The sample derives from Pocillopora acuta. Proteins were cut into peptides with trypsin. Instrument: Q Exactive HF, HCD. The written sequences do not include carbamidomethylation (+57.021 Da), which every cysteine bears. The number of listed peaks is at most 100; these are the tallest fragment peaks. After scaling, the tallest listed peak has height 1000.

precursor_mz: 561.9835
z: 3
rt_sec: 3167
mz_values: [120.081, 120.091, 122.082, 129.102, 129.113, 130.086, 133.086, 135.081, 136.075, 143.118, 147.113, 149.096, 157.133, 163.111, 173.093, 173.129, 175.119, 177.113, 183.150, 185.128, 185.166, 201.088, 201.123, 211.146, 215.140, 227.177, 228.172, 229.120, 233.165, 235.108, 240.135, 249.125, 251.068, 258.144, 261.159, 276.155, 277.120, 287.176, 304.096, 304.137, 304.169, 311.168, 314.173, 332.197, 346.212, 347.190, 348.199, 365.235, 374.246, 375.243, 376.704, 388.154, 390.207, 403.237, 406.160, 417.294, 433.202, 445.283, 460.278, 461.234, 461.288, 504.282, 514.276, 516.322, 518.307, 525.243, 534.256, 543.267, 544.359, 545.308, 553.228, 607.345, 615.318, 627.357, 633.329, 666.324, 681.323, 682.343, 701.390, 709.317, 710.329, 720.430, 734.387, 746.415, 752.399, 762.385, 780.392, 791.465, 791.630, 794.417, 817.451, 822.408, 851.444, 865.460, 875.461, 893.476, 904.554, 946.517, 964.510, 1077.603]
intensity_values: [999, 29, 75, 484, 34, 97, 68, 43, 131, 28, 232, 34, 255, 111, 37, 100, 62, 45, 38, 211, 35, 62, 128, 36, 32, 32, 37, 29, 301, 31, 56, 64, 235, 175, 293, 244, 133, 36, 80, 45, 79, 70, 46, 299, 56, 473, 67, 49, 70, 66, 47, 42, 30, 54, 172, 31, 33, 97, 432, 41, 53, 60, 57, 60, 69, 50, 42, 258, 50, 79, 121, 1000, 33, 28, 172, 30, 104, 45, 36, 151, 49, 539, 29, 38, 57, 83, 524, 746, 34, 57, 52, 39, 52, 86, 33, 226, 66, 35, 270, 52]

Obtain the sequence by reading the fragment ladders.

From precursor m/z 561.9835 and charge 3+, the neutral mass comes to 1682.929 Da.

y ladder (C-terminus first), start = water + proton (19.018):
y1 147.113: +128.095 = K
y2 276.155: +129.042 = E
y3 347.190: +71.035 = A
y4 460.278: +113.088 = L/I
y5 607.345: +147.067 = F
y6 720.430: +113.085 = L/I
y7 791.465: +71.035 = A
y8 904.554: +113.089 = L/I
Beyond the last y ion, up to the whole peptide (MH+): 779.38 = a gap of unknown composition

b ladder from the N-terminus, baseline proton = 1.007:
b2 228.172: +227.165 = a gap that fits K + V (order open)
b3 375.243: +147.071 = F
b4 504.282: +129.039 = E
b5 633.329: +129.047 = E
b6 780.392: +147.063 = F
b7 893.476: +113.084 = L/I
b8 964.510: +71.034 = A
b9 1077.603: +113.093 = L/I

Reading, N- to C-terminus: (227.165 Da)FEEFLALFLAEK (unresolved stretches are given as masses). Any L could be I.

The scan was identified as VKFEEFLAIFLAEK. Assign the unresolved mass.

227.165 = VK (calculated 227.163)
Its calculated mass is 1682.928 Da, and the precursor gives 1682.929.

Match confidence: 0.99
Peak labels: 607.345 y5, 120.081 imm F, 791.465 y7, 720.430 y6, 780.392 b6, 129.102 y1-H2O, 347.190 y3, 460.278 y4, 233.165 int(FL-CO), 332.197 int(FLA), 261.159 int(FL), 964.510 b8, 157.133 int(LA-CO), 276.155 y2, 147.113 y1, 893.476 b7, 185.128 int(LA), 258.144 y2-H2O, 633.329 b5, 406.160 int(FEE), 277.120 int(FE), 553.228 int(FEEF), 445.283 int(FLAI), 130.086 y1-NH3, 762.385 b6-H2O, 374.246 int(IFL), 375.243 b3, 904.554 y8, 249.125 int(FE-CO), 201.088 int(AE), 504.282 b4, 752.399 a6, 1077.603 b9, 314.173 int(LAE), 388.154 int(FEE-H2O), 534.256 int(KFEE), 228.172 b2, 173.093 int(AE-CO), 211.146 b2-NH3, 875.461 b7-H2O, 615.318 b5-H2O